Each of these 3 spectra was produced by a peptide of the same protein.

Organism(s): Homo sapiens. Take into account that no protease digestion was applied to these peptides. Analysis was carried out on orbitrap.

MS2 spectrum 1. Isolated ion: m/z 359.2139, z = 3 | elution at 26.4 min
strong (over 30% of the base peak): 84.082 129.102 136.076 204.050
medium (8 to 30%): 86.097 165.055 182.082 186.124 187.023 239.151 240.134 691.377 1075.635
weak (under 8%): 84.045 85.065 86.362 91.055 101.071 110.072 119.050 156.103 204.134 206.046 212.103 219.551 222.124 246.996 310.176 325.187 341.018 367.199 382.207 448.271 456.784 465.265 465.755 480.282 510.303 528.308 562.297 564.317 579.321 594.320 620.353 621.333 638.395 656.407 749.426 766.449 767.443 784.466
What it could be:
1) KQKPNLGKY: confident, 99%
Fragment ions: Q-NH3 immonium (84.045), K-NH3 immonium (84.082), L/I immonium (86.097), Q immonium (101.071), Y immonium (136.076), y(1) (182.082), b(2)-H2O (239.151), b(2)-NH3 (240.134), y(2) (310.176), int PNL (325.187), y(3) (367.199), int PNLG (382.207), y(8)-NH3(2+) (465.755), y(4) (480.282), int PNLGK (510.303), b(5)-NH3 (579.321), y(5) (594.320), y(6) (691.377), b(7)-NH3 (749.426), b(7) (766.449)

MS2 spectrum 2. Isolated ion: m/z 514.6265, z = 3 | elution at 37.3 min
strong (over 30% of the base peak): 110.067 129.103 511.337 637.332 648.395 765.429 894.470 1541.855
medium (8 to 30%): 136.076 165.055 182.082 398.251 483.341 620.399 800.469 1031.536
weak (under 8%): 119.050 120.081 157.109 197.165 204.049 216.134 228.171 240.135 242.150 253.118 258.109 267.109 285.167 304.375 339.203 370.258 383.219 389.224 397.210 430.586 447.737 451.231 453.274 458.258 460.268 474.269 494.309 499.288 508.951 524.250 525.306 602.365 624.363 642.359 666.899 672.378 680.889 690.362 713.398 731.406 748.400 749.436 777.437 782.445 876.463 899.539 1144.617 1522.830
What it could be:
1) RQLLHEKIRDAY: confident, 99%
Fragment ions: Y immonium (136.076), y(1) (182.082), int QL (242.150), y(2) (253.118), int HE (267.109), b(2) (285.167), a(3) (370.258), y(6)(2+) (383.219), b(6)(2+) (389.224), b(3) (398.251), y(7)(2+) (447.737), b(7)(2+) (453.274), a(4) (483.341), b(4)-NH3 (494.309), prec-NH3(3+) (508.951), b(4) (511.337), y(4) (524.250), a(5) (620.399), y(5) (637.332), b(5) (648.395), b(11)-NH3(2+) (672.378), b(11)(2+) (680.889), y(6)-NH3 (748.400), y(6) (765.429), b(6) (777.437), y(7)-H2O (876.463), y(7) (894.470), y(8) (1031.536), y(9) (1144.617), prec (1541.855)

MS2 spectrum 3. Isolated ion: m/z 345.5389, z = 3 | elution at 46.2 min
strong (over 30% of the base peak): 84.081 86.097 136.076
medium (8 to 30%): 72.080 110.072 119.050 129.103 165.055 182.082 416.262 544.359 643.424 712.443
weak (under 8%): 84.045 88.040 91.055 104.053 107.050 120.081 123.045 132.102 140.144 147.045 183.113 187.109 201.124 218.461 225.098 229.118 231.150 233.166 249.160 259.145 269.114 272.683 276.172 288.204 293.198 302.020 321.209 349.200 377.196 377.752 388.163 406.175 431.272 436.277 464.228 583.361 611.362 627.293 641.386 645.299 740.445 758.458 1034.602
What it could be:
1) YLDVKQRL: confident, 99%
Fragment ions: V immonium (72.080), Q-NH3 immonium (84.045), K-NH3 immonium (84.081), L/I immonium (86.097), D immonium (88.040), y(1) (132.102), Y immonium (136.076), int LD-CO (201.124), int LD (229.118), a(2) (249.160), b(2)-H2O (259.145), y(4)(2+) (272.683), y(2) (288.204), y(3) (416.262), y(7)(2+) (436.277), y(4) (544.359), y(5) (643.424), y(6)-H2O (740.445), y(6) (758.458), prec (1034.602)

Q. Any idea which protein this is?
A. ATP-binding cassette sub-family E member 1 (ABCE1, P61221).

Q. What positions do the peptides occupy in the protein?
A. KQKPNLGKY (126-134), YLDVKQRL (246-253), RQLLHEKIRDAY (425-436).

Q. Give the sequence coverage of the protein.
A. Sequence coverage: 29/599 residues, 5%.